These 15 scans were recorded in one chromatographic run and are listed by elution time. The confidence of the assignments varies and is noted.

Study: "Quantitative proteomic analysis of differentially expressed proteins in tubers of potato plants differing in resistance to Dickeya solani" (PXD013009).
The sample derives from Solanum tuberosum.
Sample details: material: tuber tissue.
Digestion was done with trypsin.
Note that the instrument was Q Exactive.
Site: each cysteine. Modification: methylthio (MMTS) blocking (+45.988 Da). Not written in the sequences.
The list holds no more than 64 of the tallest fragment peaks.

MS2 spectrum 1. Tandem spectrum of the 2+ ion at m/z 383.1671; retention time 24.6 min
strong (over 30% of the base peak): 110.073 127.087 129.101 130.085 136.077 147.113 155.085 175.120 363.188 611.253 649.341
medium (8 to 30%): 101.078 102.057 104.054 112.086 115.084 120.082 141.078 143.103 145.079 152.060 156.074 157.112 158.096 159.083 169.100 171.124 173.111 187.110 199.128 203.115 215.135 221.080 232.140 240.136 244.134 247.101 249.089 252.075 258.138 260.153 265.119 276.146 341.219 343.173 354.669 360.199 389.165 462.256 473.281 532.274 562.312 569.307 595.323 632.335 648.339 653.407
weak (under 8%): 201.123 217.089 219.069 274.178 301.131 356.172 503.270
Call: GPCVSEK
Estimated confidence: medium, 70%
Competing matches: something else (very low, 30%)
Interpreted peaks: a2 = 127.09 | y1-H2O = 129.10 | y1 = 147.11 | y5 = 611.25 | y3 = 363.19 | y1-NH3 = 130.09 | y4 = 462.26

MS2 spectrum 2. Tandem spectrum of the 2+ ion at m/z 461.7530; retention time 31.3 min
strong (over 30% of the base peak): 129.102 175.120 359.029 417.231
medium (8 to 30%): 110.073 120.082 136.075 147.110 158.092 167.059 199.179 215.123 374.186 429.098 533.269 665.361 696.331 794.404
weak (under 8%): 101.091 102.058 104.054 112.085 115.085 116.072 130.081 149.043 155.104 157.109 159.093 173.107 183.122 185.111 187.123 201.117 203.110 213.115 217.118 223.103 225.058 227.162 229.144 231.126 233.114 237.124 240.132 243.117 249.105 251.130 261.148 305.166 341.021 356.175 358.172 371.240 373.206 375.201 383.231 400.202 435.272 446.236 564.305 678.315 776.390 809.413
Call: KETELFR
Estimated confidence: fairly high, 90%
Competing matches: none in contention
Interpreted peaks: y1 = 175.12 | y6 = 794.40 | y5 = 665.36 | Imm-F = 120.08 | y1-NH3 = 158.09 | y6-H2O = 776.39 | y1-H2O = 157.11 | b2-H2O = 240.13 | y3 = 435.27 | y1-NH3 M+1 = 159.09 | y2-NH3 = 305.17 | y4 = 564.31

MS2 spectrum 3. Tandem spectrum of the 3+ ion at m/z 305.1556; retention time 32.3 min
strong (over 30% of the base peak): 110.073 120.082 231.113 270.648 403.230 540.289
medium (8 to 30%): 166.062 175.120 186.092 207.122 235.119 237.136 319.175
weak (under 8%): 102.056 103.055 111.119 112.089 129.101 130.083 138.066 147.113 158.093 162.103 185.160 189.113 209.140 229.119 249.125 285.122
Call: EFPHVER
Estimated confidence: medium, 80%
Competing matches: something else (very low, 20%)
Interpreted peaks: Imm-F = 120.08 | y3 = 403.23 | y4 = 540.29 | y4^2+ = 270.65 | Imm-H = 110.07 | internal-PH = 235.12 | y1 = 175.12 | y5^2+ = 319.18 | internal-PH-CO = 207.12 | internal-HV = 237.14 | internal-HV-CO = 209.14 | a2 = 249.13 | a1 = 102.06 | y1-NH3 = 158.09 | internal-VE = 229.12

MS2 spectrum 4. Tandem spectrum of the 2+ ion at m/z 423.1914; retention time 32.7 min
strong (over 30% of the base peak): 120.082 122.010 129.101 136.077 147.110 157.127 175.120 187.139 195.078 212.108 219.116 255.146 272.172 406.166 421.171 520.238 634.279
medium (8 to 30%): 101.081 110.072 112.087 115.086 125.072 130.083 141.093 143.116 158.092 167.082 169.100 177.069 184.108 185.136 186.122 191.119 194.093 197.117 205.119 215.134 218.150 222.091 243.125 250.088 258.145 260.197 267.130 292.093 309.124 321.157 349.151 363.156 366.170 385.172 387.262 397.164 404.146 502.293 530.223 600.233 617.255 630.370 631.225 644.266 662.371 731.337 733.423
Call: NPNVCPR
Estimated confidence: high, 98%
Competing matches: none in contention
Interpreted peaks: y2 = 272.17 | y4 = 520.24 | y3 = 421.17 | y5 = 634.28 | b2-NH3 = 195.08 | y1 = 175.12 | y2-NH3 = 255.15 | y5-NH3 = 617.26 | a2 = 184.11 | y6 = 731.34 | b2-H2O = 194.09 | y3-NH3 = 404.15 | y1-NH3 = 158.09 | Imm-R-NH3 = 112.09 | b3-NH3 = 309.12 | y6^2+ = 366.17

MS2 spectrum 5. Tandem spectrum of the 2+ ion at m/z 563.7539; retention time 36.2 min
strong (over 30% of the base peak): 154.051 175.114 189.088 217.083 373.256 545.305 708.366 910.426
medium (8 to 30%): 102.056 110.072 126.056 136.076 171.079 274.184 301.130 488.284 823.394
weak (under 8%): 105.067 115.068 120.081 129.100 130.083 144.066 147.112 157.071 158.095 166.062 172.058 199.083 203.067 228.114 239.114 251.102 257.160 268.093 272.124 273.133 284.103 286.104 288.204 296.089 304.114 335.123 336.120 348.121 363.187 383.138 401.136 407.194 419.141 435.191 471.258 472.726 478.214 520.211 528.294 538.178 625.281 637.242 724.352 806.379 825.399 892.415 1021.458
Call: SESDYGDVVR
Estimated confidence: high, 99%
Competing matches: none in contention
Interpreted peaks: a2 = 189.09 | y8 = 910.43 | y6 = 708.37 | b2 = 217.08 | y5 = 545.31 | y3 = 373.26 | Imm-Y = 136.08 | y7 = 823.39 | y4 = 488.28 | Imm-E = 102.06 | y2 = 274.18 | internal-SD = 203.07 | internal-DYG = 336.12 | y2-NH3 = 257.16 | y8-H2O = 892.42 | b3 = 304.11 | internal-GDV = 272.12 | b4 = 419.14 | y1-NH3 = 158.10 | b3-H2O = 286.10 | y9-H2O = 1021.46 | y4-NH3 = 471.26
Apparently also in the isolation window: YHTVFDSEK (2+), giving y1 = 147.11 | b2 = 301.13 | y3 = 363.19 | y4 = 478.21 | y5 = 625.28 | y6 = 724.35 | y7 = 825.40

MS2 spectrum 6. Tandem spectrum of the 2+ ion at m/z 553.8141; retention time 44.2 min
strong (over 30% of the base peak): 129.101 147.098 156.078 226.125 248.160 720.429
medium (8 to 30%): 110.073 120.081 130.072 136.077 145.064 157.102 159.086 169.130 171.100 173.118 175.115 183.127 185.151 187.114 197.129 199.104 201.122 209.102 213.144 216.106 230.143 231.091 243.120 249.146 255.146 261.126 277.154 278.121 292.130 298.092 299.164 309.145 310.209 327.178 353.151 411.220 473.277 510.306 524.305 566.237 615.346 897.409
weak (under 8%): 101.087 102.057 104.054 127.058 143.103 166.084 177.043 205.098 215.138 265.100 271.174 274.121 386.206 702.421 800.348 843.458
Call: unassigned

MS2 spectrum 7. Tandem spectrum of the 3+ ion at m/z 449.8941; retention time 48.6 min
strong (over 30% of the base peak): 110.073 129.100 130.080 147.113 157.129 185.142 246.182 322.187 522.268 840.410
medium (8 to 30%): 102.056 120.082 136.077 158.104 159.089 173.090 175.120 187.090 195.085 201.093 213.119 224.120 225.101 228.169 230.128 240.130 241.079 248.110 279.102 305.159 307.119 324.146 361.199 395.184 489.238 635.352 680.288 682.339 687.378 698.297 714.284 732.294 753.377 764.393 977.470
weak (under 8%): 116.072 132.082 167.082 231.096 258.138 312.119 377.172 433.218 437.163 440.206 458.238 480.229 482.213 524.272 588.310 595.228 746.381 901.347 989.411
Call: LAWHSAGTYDVK
Estimated confidence: fairly high, 95%
Competing matches: none in contention
Interpreted peaks: y2 = 246.18 | Imm-H = 110.07 | y1 = 147.11 | y8 = 840.41 | Imm-Y = 136.08 | Imm-W = 159.09 | internal-AWH = 395.18 | y9^2+ = 489.24 | y7 = 753.38 | y6 = 682.34 | y2-H2O = 228.17 | y9 = 977.47 | y9-H2O^2+ = 480.23 | y4 = 524.27 | internal-AWHS = 482.21

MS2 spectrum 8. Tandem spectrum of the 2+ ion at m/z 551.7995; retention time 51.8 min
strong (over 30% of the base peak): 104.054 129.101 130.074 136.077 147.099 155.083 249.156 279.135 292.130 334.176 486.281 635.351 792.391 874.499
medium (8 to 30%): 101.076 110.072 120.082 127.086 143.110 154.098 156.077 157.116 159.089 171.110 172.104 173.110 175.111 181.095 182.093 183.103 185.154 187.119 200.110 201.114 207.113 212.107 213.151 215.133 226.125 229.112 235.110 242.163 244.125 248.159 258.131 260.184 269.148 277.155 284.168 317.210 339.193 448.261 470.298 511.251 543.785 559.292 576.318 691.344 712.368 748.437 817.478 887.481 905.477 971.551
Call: MPGGGATSALIK
Estimated confidence: medium, 65%
Competing matches: something else (very low, 35%)
Interpreted peaks: y1-H2O = 129.10 | Imm-M = 104.05 | y11^2+ = 486.28 | y10 = 874.50 | a3 = 258.13 | y11 = 971.55 | y9 = 817.48

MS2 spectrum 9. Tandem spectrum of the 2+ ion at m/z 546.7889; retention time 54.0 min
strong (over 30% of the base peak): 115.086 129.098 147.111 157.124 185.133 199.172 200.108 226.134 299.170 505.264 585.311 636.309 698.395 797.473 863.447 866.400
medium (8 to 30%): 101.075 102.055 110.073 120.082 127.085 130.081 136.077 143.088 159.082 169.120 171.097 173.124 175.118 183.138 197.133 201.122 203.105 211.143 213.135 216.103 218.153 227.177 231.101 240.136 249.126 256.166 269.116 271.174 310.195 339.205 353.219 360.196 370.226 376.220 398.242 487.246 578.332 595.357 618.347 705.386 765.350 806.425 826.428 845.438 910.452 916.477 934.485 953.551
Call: LITEFENAR
Estimated confidence: fairly high, 85%
Competing matches: something else (very low, 15%)
Interpreted peaks: y7 = 866.40 | y5 = 636.31 | y1 = 175.12 | Imm-F = 120.08 | b2 = 227.18 | y6 = 765.35 | Imm-E = 102.06 | y3 = 360.20

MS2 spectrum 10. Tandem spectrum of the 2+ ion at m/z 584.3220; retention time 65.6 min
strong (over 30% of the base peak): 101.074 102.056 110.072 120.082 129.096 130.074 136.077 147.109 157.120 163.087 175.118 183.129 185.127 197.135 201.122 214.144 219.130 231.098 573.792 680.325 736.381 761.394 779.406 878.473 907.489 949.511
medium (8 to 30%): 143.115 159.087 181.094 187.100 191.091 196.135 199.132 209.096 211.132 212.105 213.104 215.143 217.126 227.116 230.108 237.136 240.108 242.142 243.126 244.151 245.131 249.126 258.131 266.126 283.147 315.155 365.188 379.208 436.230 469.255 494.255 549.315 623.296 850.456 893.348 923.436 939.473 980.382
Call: not identified

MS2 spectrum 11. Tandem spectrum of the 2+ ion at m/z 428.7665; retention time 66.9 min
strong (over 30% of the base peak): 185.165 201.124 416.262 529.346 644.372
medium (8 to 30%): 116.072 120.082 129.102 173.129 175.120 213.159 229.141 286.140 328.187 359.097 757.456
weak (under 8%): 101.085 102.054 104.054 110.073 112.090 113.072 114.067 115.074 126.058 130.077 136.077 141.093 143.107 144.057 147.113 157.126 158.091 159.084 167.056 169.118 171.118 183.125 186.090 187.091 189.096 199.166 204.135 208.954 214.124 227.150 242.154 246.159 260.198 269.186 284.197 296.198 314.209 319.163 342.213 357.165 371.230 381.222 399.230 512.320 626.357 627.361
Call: VLDLGIAR
Estimated confidence: fairly high, 95%
Competing matches: none in contention
Interpreted peaks: y6 = 644.37 | a2 = 185.17 | y5 = 529.35 | y4 = 416.26 | y1 = 175.12 | y7 = 757.46 | b2 = 213.16 | b3 = 328.19 | internal-DLG = 286.14 | y1-NH3 = 158.09 | y4-NH3 = 399.23 | y2 = 246.16 | y5-NH3 = 512.32 | y3-NH3 = 342.21 | y6-H2O = 626.36 | internal-LGI = 284.20

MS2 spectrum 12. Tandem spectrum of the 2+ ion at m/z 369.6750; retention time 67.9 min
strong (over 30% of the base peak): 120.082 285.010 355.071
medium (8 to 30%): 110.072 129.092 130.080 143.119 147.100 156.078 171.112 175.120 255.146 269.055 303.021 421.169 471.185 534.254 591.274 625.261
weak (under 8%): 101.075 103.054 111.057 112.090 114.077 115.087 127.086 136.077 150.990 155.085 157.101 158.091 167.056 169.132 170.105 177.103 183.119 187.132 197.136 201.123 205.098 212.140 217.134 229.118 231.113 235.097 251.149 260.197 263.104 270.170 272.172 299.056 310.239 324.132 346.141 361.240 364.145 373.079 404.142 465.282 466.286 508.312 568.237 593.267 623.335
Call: not identified

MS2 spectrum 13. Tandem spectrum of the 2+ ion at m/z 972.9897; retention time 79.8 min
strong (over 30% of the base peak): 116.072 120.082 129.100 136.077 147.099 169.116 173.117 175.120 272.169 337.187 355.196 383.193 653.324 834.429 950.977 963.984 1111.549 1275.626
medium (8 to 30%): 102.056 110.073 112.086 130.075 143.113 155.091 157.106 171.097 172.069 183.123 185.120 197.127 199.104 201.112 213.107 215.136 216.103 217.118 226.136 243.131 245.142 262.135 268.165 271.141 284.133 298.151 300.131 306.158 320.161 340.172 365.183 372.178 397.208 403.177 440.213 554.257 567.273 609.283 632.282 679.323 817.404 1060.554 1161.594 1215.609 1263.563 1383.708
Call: (-17.03)-QATVGNVNTSRPGIFNMR
Estimated confidence: fairly high, 90%
Competing matches: none in contention
Interpreted peaks: y7 = 834.43 | Imm-F = 120.08 | y1 = 175.12 | parent-H2O^2+ = 963.98 | b4 = 383.19 | b7 = 653.32 | b11 = 1111.55 | a4 = 355.20 | y11-NH3 = 1275.63 | b4-H2O = 365.18 | b5 = 440.21 | internal-PGI = 268.17 | y4 = 567.27 | b6 = 554.26 | y10-NH3 = 1161.59 | Imm-R-NH3 = 112.09 | internal-VGN = 271.14 | y7-NH3 = 817.40 | y2 = 306.16 | y3-NH3 = 403.18

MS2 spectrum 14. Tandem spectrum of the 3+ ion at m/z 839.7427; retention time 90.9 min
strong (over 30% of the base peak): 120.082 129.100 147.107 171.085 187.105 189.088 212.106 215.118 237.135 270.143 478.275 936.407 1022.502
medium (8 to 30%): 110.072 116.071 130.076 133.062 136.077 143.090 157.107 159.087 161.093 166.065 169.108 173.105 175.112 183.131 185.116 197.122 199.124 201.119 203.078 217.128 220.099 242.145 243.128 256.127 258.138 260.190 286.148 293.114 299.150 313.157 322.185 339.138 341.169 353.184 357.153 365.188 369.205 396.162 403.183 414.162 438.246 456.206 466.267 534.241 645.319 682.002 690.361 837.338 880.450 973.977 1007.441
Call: STVDAPPSAIIEEELKSTDEEEK
Estimated confidence: fairly high, 90%
Competing matches: none in contention
Interpreted peaks: y18^2+ = 1022.50 | b2 = 189.09 | b3-H2O = 270.14 | y17^2+ = 973.98 | a2 = 161.09 | b4 = 403.18 | b5-H2O = 456.21 | y4 = 534.24

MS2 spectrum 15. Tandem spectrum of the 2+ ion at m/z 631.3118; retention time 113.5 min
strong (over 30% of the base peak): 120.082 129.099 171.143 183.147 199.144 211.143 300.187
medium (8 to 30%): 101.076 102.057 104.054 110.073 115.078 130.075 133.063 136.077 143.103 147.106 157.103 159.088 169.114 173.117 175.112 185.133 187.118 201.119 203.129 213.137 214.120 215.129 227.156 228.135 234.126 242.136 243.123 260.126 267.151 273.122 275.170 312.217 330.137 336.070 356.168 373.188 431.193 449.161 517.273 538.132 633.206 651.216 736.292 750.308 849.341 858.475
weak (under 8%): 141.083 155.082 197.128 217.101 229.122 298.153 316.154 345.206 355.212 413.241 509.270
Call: VVISDCGELPIA
Estimated confidence: low, 50%
Competing matches: something else (low, 50%)
Interpreted peaks: y3 = 300.19 | b2 = 199.14 | Imm-E = 102.06 | b8 = 849.34